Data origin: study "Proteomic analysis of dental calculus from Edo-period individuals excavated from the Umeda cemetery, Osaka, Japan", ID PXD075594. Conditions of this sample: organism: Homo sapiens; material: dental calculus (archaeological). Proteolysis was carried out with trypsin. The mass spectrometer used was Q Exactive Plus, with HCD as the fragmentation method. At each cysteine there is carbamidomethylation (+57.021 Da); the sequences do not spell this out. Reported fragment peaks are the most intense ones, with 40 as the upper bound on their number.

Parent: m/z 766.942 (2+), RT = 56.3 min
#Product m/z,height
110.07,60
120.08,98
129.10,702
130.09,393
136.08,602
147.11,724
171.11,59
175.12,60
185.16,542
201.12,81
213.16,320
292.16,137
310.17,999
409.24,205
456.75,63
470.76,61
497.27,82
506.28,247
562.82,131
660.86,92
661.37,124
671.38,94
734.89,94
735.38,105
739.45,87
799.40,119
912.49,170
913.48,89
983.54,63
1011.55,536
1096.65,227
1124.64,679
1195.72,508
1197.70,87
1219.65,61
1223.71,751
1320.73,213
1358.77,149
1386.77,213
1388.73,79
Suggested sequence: LVTGSGRPTAALVYK (near certain)
Calculated mass: 1531.8722 Da
Bond coverage: 7 of 14
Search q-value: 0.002
Peak labels: y2 310.17 | b13 1223.71 | y1 147.11 | y1-H2O 129.10 | b12 1124.64 | immonium Y 136.08 | a2 185.16 | b11 1011.55 | a13 1195.72 | y1-NH3 130.09 | b2 213.16 | b11^2 506.28 | a12 1096.65 | y13 1320.73 | b14 1386.77 | y3 409.24 | a14 1358.77 | y2-H2O 292.16 | b12^2 562.82 | b7 671.38 | y13^2 660.86 | b6-H2O 497.27 | internal VT 201.12 | b10^2 470.76